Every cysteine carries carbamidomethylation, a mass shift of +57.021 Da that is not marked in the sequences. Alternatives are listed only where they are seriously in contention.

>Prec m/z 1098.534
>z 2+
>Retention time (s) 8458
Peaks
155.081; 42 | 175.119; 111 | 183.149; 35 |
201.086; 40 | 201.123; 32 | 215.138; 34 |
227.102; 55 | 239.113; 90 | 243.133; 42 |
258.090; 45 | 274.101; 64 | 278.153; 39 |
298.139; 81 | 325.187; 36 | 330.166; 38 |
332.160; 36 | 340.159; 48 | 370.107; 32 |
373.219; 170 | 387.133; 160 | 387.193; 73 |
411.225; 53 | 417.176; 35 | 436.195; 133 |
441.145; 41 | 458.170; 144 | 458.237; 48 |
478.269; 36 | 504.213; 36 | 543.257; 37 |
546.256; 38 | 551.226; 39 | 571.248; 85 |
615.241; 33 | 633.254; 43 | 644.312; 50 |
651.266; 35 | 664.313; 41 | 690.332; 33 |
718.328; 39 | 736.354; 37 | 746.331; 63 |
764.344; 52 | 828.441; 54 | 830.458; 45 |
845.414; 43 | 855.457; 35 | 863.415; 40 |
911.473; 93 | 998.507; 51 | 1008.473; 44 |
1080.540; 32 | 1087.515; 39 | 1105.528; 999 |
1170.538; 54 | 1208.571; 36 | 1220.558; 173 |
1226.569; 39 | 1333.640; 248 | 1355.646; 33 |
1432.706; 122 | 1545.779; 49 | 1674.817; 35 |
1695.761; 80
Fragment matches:
175.12 → y1
436.20 → y3
551.23 → y4
664.31 → y5
1008.47 → y9
1105.53 → y10
1220.56 → y11
1333.64 → y12
1432.71 → y13
1545.78 → y14
1674.82 → y15
201.09 → b2
651.27 → b6
764.34 → b7
863.42 → b8
1087.52 → y10-H2O
417.18 → b4-H2O
504.21 → b5-H2O
633.25 → b6-H2O
746.33 → b7-H2O
845.41 → b8-H2O
736.35 → a7
155.08 → int(PG)
215.14 → int(EL-CO)
243.13 → int(EL)
330.17 → int(SEL)
Best candidate: EASFSELVLDPGTSVIDTCR
Confidence in the match: 99%
PTMs: only the fixed ones | Formula: C93H150N24O35S | Measured neutral mass: 2195.053 Da

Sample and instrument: The specimen is from Mus musculus. Sample details: genotype: wild type. Protein cleavage by trypsin. MS instrument: Q Exactive Plus | fragmentation: HCD.